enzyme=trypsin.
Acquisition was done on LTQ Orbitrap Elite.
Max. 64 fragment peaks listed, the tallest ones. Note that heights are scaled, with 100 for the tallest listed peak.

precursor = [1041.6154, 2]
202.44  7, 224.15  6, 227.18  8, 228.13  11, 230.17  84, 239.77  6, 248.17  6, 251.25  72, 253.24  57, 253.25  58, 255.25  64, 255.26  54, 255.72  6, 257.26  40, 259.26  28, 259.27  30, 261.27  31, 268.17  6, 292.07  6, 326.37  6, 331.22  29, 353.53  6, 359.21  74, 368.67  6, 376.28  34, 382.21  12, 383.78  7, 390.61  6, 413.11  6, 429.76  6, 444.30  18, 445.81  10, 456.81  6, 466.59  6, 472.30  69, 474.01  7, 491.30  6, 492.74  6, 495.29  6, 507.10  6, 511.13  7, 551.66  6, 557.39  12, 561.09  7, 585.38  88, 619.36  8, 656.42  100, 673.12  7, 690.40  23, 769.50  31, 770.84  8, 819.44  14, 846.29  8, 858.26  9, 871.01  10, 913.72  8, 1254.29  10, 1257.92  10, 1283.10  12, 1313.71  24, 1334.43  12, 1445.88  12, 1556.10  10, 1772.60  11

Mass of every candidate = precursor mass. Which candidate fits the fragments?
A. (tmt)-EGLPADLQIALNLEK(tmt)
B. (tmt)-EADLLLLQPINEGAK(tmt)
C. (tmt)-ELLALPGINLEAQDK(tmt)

C, i.e. (tmt)-ELLALPGINLEAQDK(tmt).

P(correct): 99%
Annotated peaks:
376.28,y1
491.30,y2
619.36,y3
690.40,y4
819.44,y5
1313.71,y10
359.21,b1
472.30,b2
585.38,b3
656.42,b4
769.50,b5
331.22,a1
444.30,a2
557.39,a3
268.17,internal LPG
382.21,internal PGIN
495.29,internal PGINL
230.17,tag ion